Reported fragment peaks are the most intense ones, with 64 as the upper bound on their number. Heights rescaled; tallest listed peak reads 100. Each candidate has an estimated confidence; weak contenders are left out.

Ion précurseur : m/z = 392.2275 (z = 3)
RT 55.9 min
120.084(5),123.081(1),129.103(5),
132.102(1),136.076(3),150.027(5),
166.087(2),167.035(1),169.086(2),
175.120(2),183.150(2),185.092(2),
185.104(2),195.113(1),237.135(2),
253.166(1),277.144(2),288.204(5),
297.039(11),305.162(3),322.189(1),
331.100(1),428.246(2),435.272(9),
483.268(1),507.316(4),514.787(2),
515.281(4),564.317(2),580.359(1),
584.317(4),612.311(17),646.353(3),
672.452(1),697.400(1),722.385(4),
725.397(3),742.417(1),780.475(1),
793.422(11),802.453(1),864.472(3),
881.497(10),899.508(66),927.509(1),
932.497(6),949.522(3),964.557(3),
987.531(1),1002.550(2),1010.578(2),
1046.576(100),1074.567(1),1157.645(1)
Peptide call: KPRAGTEIRF (99%)
Mods: none
Monoisotopic mass: 1173.6618 Da
Precursor mass error: -1.0 ppm
Backbone bonds with an ion: 8 of 9
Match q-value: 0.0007
Protein: Protein AAR2 homolog (AAR2, Q9Y312)
Stretches of unproven order: G5-T6
Fragment annotation: 166.09 y1; 305.16 y2-NH3; 322.19 y2; 435.27 y3; 483.27 int PRAGT; 514.79 y9-H2O^2+; 515.28 y9-NH3^2+; 564.32 y4; 612.31 int PRAGTE; 722.39 y6; 793.42 y7; 932.50 y8-NH3; 949.52 y8; 1046.58 y9

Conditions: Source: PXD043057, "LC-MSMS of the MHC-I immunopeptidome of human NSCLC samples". Sample from Homo sapiens. Conditions of this sample: material: lung tumor tissue; clinical group: non-small cell lung carcinoma; extract: MHC class I immunoprecipitation (W6/32), eluted peptides. No protease digestion was performed before the peptides were measured. The mass spectrometer was orbitrap.